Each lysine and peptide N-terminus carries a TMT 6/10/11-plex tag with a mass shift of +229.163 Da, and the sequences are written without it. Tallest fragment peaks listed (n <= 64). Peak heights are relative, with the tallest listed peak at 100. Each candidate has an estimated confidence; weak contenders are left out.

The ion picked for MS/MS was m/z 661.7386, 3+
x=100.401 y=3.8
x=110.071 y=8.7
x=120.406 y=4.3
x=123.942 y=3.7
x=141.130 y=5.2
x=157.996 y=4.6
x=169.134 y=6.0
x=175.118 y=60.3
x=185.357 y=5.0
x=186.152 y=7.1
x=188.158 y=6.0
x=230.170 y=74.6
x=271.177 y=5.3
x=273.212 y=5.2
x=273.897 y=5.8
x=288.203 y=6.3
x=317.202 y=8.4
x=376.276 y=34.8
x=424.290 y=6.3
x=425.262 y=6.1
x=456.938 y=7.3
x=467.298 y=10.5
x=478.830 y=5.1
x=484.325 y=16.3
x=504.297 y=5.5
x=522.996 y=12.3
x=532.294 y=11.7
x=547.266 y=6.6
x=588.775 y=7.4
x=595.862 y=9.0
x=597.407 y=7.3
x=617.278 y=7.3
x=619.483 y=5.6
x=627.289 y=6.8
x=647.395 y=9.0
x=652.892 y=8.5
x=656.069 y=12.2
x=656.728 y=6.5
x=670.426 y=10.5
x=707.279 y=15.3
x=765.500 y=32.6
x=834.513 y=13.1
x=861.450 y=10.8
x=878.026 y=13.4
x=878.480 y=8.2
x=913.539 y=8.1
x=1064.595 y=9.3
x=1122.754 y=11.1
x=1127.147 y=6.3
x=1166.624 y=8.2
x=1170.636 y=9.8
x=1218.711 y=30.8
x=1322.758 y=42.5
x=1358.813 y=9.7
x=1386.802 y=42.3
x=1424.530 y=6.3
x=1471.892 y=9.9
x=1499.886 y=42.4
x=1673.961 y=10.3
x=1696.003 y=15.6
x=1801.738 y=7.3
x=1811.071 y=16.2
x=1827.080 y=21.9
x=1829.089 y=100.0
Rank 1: SNTLSEKPALPVIR
Assignment confidence: very high, 99%
Could also be: none
Modifications: only the fixed ones
Molecular formula: C83[13C]8H157N21[15N]2O25
Calculated monoisotopic mass: 1982.1930 Da
Precursor mass error: +0.5 ppm
Matched intensity: 45%
Protein: Synergin gamma (SYNRG, A0A8C0Q871)
Species: Canis lupus
Labelled peaks:
- 175.118: y1
- 288.203: y2
- 484.325: y4
- 597.407: y5
- 765.500: y7
- 1122.754: y8
- 317.202: b1
- 532.294: b3
- 861.450: b6
- 1218.711: b7
- 1386.802: b9
- 1499.886: b10
- 1696.003: b12
- 271.177: y2-NH3
- 467.298: y4-NH3
- 504.297: a3
- 1358.813: a9
- 1471.892: a10
- 656.069: prec-NH3^3
- 230.170: tag ion

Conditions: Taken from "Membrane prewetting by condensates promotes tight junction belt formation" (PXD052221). The sample was sourced from Canis lupus familiaris. Experimental condition: strain: MDCK-II. Protein digestion was performed with trypsin. Instrument for these spectra: Orbitrap Fusion Lumos.